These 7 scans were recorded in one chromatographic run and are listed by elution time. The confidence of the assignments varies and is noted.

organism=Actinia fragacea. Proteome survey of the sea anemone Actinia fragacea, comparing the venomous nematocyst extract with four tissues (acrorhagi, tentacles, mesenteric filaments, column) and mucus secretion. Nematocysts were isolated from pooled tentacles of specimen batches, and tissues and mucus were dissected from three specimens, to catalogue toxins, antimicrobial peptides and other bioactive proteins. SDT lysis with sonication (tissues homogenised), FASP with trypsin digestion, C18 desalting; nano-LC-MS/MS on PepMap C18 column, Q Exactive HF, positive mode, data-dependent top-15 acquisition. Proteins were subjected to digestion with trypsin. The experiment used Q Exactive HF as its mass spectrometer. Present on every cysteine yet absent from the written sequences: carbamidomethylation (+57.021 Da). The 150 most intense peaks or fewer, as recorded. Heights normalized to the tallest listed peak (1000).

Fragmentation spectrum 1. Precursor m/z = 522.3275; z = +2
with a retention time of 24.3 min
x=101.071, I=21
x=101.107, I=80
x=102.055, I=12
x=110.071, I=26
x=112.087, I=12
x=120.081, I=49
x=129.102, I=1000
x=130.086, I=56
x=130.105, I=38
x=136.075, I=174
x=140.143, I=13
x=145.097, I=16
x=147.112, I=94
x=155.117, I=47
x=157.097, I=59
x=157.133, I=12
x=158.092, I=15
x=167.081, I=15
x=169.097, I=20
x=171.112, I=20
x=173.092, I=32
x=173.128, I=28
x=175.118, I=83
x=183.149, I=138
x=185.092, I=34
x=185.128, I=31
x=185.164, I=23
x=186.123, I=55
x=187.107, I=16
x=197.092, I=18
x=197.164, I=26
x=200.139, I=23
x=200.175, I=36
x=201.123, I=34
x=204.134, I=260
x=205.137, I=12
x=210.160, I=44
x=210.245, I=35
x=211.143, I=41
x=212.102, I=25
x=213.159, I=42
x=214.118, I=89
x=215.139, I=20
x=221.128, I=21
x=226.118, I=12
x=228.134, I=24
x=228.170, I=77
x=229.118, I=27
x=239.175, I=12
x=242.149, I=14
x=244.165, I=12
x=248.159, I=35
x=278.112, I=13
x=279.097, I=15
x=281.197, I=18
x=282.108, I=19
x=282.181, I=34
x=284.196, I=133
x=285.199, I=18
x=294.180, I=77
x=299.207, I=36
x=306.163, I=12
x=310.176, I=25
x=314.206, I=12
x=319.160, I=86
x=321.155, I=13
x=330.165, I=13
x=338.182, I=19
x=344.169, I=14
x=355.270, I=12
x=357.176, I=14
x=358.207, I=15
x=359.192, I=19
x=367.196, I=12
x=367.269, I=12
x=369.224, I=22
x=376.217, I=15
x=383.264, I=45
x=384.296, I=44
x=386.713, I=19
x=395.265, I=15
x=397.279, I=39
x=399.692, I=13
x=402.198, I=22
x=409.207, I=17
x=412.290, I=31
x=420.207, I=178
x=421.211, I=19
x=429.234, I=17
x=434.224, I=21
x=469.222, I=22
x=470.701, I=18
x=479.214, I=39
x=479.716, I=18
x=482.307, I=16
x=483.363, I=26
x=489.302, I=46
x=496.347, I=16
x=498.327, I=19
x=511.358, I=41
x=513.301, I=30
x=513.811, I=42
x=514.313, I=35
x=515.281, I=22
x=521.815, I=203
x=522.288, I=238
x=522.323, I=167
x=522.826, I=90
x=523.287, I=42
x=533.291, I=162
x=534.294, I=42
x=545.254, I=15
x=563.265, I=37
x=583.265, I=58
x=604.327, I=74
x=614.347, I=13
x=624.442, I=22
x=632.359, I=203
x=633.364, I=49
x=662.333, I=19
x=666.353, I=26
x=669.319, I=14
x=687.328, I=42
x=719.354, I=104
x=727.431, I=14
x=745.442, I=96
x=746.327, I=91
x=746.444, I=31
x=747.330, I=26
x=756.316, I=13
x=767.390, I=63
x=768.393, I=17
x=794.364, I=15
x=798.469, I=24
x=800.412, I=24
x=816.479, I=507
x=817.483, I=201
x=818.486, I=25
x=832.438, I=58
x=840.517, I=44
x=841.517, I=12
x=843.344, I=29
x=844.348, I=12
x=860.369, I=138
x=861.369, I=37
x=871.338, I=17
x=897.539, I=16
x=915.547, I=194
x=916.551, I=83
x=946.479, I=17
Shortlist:
- KAVLDIISGK	0.80
Assigned peaks: a1 at 101.107, y1-H2O at 129.102, y1-NH3 at 130.086, y1-H2O M+1 at 130.105, y1 at 147.112, y2-H2O at 186.123, y2-NH3 at 187.107, b2 at 200.139, y2 at 204.134, y2 M+1 at 205.137, b3-H2O at 281.197, b3-NH3 at 282.181, b3 at 299.207, a4 at 384.296, b4-NH3 at 395.265, b4 at 412.290, precursor-NH3²⁺ at 513.811, precursor-NH3²⁺ M+1 at 514.313, precursor²⁺ at 522.323, precursor²⁺ M+1 at 522.826, y6-H2O at 614.347, y6 at 632.359, y6 M+1 at 633.364, y7-H2O at 727.431, y7 at 745.442, y7 M+1 at 746.444, b8 at 840.517, b8 M+1 at 841.517, b9 at 897.539, y9 at 915.547, y9 M+1 at 916.551
Probable co-eluting peptide: SPNYNMYR/2 at m/z 522.73, with y1 at 175.118, b2 at 185.092, y2 at 338.182, y3 at 469.222, y4 at 583.265, y5 at 746.327, y6 at 860.369

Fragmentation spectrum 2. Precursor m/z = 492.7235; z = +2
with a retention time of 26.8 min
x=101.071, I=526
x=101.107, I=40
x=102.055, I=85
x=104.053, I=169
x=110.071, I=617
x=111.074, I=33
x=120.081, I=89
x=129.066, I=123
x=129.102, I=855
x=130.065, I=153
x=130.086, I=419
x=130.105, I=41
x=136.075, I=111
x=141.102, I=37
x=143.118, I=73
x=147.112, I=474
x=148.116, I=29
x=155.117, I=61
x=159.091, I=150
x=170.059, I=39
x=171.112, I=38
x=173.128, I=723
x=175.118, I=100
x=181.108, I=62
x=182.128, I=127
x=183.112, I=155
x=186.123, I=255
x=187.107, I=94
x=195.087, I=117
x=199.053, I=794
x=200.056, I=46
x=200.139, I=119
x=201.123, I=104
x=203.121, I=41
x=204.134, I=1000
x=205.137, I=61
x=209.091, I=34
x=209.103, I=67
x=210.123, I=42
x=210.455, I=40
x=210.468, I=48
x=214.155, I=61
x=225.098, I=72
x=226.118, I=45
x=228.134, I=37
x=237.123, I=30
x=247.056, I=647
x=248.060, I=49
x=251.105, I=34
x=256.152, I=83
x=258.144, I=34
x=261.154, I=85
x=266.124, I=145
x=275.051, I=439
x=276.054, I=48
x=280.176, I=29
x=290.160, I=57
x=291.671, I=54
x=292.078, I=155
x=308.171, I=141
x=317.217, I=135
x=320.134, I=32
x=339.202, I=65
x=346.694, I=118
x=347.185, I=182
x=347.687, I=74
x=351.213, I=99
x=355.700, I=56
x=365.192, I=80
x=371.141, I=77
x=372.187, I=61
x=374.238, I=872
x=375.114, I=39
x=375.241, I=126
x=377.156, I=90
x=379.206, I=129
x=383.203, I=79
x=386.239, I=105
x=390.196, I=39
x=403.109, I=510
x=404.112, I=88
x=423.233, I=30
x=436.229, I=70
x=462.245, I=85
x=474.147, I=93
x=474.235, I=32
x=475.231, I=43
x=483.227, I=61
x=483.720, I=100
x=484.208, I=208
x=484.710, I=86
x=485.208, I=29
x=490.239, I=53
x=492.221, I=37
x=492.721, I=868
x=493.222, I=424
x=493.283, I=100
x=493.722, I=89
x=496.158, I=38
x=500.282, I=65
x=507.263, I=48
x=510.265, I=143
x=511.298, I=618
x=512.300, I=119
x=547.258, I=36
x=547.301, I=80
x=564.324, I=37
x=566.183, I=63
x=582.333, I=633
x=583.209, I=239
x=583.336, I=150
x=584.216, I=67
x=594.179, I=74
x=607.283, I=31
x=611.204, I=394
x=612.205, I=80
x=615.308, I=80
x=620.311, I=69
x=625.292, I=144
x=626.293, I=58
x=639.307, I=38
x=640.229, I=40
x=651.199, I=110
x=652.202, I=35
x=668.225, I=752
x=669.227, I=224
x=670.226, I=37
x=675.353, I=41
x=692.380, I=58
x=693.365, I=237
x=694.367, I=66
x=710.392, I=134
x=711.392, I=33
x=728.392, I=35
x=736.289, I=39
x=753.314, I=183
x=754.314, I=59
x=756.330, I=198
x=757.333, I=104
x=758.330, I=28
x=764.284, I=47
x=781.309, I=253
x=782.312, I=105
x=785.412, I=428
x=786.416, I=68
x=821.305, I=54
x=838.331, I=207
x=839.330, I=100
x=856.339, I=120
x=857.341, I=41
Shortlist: unassigned
A peptide near this m/z would explain some peaks: SIGIDNPAAK/2 at m/z 493.27, with y1 at 147.112, b2 at 201.123, b3 at 258.144, y4 at 386.239, y5 at 500.282, y6 at 615.308, y7 at 728.392, y8 at 785.412

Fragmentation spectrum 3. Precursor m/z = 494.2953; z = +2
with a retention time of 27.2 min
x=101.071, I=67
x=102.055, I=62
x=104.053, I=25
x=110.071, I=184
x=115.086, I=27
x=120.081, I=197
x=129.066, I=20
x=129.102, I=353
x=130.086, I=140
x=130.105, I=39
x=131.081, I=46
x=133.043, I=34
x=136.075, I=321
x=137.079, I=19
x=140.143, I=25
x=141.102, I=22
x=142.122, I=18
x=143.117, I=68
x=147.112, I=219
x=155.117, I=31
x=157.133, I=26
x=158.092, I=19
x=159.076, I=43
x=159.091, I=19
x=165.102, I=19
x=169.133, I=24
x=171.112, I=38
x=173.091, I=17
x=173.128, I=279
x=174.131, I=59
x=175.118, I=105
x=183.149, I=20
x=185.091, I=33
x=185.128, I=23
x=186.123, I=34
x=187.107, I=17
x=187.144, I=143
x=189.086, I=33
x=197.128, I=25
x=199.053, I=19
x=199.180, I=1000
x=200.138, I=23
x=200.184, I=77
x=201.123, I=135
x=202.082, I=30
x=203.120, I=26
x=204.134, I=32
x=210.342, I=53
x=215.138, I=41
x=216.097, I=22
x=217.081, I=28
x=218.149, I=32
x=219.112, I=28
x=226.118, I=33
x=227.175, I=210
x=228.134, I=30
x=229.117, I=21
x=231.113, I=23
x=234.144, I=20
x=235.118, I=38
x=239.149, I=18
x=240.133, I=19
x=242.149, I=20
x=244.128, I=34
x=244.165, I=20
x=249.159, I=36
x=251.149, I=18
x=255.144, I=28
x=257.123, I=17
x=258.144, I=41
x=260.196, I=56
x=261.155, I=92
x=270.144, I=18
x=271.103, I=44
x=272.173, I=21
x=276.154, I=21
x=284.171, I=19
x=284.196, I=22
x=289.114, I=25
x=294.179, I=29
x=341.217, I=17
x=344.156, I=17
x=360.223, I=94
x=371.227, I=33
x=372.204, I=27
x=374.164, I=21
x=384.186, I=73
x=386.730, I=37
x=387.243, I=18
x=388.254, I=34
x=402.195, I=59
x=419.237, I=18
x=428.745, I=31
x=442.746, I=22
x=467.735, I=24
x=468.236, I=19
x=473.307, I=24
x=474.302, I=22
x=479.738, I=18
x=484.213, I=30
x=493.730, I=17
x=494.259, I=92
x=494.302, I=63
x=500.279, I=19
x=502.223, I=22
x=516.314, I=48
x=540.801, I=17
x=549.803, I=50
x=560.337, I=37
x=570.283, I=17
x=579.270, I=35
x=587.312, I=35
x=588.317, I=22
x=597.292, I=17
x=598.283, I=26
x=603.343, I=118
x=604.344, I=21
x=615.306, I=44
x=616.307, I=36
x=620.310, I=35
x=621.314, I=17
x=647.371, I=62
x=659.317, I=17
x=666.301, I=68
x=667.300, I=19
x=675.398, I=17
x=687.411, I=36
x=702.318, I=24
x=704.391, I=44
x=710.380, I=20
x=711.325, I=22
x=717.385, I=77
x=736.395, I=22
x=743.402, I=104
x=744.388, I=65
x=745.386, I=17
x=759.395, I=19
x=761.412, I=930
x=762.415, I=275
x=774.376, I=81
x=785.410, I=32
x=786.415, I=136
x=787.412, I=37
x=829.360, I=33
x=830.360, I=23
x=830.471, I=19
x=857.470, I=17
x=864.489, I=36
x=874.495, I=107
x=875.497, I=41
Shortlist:
- LIGTSGAQLK	0.99
Calculated mass: 986.5760 Da
Bond coverage: 8 of 9
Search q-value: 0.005
Protein: Dolichyl-diphosphooligosaccharide--protein glycosyltransferase subunit 2 (LOC116290094, A0A6P8HJS3)
Order not fixed by the main ion series: G6-A7
Assigned peaks: imm. Q at 101.071, int GA at 129.066, y1-H2O at 129.102, y1-NH3 at 130.086, y1-H2O M+1 at 130.105, int GT-CO at 131.081, int IG-CO at 143.117, y1 at 147.112, int GT at 159.076, int IG at 171.112, int TS at 189.086, a2 at 199.180, a2 M+1 at 200.184, int SGA at 216.097, b2 at 227.175, int QL at 242.149, int GAQ at 257.123, y2 at 260.196, b3 at 284.196, int SGAQ at 344.156, y3-NH3 at 371.227, y8-H2O²⁺ at 372.204, y3 at 388.254, y9-H2O²⁺ at 428.745, y5 at 516.314, y6 at 603.343, y6 M+1 at 604.344, y7 at 704.391, b8-H2O at 710.380, y8-H2O at 743.402, y8-NH3 at 744.388, y8-NH3 M+1 at 745.386, y8 at 761.412, y8 M+1 at 762.415, y9-NH3 at 857.470, y9 at 874.495, y9 M+1 at 875.497
Probable co-eluting peptide: SIGIDNPAAK/2 at m/z 493.27, with b2 at 201.123, y2 at 218.149, b3 at 258.144, y5 at 500.279, y6 at 615.306, y8 at 785.410

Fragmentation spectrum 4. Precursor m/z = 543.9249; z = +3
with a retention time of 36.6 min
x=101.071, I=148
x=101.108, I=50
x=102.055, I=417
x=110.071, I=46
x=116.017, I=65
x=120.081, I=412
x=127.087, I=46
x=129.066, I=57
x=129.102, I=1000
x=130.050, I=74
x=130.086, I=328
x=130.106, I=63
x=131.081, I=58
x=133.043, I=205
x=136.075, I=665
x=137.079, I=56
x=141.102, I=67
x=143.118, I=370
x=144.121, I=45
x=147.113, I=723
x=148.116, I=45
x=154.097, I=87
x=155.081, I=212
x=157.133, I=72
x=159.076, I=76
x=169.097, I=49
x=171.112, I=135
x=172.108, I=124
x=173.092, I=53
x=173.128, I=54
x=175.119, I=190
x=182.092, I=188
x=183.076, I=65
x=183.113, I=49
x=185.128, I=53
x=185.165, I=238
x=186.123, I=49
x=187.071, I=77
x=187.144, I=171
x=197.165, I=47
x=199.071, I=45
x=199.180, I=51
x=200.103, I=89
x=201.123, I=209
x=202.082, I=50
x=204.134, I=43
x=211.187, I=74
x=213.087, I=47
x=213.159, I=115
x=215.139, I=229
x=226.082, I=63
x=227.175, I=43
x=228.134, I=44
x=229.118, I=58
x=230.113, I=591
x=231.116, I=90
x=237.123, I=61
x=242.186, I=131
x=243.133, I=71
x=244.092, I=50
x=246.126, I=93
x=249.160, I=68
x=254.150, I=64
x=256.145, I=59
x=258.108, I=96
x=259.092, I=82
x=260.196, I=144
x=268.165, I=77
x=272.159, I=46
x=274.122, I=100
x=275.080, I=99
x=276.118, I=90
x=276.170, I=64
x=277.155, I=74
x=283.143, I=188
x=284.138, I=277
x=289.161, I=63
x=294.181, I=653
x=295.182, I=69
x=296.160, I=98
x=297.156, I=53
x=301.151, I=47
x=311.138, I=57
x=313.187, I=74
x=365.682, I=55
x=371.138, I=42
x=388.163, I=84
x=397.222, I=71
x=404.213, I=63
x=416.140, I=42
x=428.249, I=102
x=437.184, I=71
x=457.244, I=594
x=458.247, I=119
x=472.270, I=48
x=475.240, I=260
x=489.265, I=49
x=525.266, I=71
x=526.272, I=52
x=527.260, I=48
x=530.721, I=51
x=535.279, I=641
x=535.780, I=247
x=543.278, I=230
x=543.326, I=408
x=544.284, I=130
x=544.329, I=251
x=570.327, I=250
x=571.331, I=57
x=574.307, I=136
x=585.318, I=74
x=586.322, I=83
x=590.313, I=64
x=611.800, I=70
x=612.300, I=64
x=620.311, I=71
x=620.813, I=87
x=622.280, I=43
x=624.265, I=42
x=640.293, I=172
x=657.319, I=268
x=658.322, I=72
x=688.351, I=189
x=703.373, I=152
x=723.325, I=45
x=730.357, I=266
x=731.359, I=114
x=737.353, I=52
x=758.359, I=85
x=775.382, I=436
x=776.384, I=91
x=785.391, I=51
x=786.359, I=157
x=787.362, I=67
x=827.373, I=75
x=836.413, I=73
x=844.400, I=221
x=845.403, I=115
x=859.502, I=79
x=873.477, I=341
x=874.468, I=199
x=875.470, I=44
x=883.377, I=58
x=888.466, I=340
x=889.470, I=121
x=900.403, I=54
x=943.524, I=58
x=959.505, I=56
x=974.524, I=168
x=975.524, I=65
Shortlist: unidentified

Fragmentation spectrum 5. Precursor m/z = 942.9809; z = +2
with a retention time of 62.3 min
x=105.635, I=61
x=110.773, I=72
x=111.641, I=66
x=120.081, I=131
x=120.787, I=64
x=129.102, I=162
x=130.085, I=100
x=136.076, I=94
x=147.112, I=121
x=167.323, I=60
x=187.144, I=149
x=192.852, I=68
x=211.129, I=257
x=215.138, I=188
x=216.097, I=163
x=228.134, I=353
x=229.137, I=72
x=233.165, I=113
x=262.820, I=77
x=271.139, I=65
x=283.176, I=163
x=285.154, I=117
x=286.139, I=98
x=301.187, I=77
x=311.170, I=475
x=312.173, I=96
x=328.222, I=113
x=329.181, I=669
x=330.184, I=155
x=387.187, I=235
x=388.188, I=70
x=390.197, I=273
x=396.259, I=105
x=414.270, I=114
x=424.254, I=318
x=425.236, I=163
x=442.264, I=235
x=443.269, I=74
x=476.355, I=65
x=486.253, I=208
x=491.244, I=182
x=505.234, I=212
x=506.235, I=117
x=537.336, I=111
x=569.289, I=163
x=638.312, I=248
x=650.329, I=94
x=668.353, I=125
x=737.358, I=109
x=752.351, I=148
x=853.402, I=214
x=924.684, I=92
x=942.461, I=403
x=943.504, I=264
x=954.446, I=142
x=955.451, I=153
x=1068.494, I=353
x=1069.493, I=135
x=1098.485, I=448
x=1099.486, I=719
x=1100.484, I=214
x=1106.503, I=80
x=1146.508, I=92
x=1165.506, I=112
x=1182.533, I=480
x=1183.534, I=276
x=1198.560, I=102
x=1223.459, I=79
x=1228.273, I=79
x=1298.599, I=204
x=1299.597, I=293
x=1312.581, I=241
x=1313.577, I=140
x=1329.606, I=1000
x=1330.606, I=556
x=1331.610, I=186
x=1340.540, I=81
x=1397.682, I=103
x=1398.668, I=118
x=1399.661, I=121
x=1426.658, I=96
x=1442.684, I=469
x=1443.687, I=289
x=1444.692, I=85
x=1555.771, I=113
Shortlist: unassigned

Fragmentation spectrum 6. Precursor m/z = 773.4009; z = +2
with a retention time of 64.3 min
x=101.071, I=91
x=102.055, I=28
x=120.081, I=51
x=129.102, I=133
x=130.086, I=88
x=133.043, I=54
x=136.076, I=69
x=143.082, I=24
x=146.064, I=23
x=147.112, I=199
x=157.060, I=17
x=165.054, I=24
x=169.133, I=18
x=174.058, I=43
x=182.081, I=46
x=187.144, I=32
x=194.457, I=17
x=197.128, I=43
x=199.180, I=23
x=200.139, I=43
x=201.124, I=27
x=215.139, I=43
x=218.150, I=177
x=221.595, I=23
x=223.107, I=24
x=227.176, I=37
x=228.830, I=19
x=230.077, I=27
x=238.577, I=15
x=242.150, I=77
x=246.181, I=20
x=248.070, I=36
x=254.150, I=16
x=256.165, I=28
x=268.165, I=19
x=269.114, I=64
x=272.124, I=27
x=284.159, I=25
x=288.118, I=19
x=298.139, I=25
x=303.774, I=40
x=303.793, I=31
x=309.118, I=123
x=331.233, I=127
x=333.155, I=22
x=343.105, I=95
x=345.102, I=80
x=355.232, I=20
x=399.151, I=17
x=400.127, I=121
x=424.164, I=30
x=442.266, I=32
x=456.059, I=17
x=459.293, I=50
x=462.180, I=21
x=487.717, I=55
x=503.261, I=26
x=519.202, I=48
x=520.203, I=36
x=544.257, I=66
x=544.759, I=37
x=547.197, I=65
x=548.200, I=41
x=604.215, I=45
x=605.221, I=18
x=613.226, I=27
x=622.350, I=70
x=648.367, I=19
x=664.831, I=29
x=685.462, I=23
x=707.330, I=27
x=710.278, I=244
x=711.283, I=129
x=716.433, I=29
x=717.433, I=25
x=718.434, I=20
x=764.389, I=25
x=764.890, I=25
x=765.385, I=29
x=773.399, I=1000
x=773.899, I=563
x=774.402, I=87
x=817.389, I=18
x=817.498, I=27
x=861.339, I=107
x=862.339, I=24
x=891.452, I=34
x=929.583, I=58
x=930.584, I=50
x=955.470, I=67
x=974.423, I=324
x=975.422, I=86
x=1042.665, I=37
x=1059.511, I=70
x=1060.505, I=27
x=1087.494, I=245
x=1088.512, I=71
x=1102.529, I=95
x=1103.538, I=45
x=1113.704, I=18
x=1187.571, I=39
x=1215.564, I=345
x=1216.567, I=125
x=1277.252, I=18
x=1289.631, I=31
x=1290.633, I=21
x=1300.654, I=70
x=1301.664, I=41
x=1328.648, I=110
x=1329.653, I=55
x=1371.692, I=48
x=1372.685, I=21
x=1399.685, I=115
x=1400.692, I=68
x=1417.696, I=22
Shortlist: not identified

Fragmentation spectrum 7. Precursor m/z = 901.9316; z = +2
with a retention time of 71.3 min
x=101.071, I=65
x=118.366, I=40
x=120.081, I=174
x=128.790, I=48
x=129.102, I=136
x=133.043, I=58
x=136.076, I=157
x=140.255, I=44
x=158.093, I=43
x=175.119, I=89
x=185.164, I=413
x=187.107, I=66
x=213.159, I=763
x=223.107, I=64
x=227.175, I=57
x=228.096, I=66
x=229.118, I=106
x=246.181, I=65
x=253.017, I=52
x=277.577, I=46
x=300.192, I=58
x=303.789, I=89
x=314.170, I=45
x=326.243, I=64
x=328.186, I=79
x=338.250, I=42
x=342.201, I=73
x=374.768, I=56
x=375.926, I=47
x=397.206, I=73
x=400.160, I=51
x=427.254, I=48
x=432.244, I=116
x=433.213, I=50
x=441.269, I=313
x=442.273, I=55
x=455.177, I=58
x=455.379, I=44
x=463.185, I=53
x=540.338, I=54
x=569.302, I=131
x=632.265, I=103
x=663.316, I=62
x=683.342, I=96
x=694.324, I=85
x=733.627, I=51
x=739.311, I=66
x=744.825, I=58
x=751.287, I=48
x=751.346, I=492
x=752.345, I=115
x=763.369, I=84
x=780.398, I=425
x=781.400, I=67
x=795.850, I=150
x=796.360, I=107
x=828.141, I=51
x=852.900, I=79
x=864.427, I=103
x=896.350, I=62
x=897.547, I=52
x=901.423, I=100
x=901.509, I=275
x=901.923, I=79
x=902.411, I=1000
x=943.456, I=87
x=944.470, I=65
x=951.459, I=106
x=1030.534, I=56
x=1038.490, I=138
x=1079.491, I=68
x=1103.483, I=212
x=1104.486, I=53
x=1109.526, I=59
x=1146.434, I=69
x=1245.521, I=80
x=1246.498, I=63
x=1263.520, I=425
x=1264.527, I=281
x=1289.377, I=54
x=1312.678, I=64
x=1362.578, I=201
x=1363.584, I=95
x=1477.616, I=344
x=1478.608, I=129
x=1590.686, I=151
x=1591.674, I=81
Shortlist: unidentified